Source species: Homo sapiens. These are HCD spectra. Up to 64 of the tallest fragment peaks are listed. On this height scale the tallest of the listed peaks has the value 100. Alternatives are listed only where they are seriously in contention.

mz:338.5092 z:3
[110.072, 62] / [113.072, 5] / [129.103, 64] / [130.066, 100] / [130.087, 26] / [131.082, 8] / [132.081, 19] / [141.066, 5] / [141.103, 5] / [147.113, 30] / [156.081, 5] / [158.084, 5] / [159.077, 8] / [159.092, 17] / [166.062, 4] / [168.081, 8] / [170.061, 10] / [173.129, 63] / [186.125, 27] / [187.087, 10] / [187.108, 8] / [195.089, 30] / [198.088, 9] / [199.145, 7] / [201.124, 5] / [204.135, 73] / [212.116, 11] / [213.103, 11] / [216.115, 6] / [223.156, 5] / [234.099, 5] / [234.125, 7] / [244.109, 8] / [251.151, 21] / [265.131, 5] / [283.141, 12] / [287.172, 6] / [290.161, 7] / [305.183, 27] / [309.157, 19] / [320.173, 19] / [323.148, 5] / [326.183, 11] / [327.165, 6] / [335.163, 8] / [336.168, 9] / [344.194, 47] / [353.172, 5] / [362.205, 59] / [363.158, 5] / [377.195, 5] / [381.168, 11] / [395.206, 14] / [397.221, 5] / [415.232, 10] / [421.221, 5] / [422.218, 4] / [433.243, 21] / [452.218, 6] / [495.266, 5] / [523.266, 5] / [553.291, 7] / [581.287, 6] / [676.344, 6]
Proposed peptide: SLHGWAGTGK
Match confidence: secure, 99%
Competing matches: none
Mods: none | Chemical formula: C45H68N14O13 | Error: -3.2 ppm | Matched intensity: 67% | Backbone bonds with an ion: 8 of 9 | Measured neutral mass: 1012.506 Da
Ion assignments: 204.135 -> y2+, 129.103 -> y1-H2O+, 173.129 -> a2+, 110.072 -> H immonium, 362.205 -> y4+, 344.194 -> y4-H2O+, 147.113 -> y1+, 195.089 -> internal-HG, 186.125 -> y2-H2O+, 305.183 -> y3+, 130.087 -> y1-NH3+, 251.151 -> internal-LH, 433.243 -> y5+, 320.173 -> b3-H2O+, 159.092 -> W immonium, 395.206 -> b4+, 381.168 -> internal-HGW, 415.232 -> y5-H2O+, 187.108 -> y2-NH3+, 159.077 -> internal-GT, 244.109 -> internal-GW, 131.082 -> internal-GT-CO, 553.291 -> a5+, 287.172 -> y3-H2O+, 581.287 -> b5+, 676.344 -> y7+, 216.115 -> internal-GW-CO, 141.066 -> internal-GT-H2O, 201.124 -> b2+, 377.195 -> b4-H2O+, 223.156 -> internal-LH-CO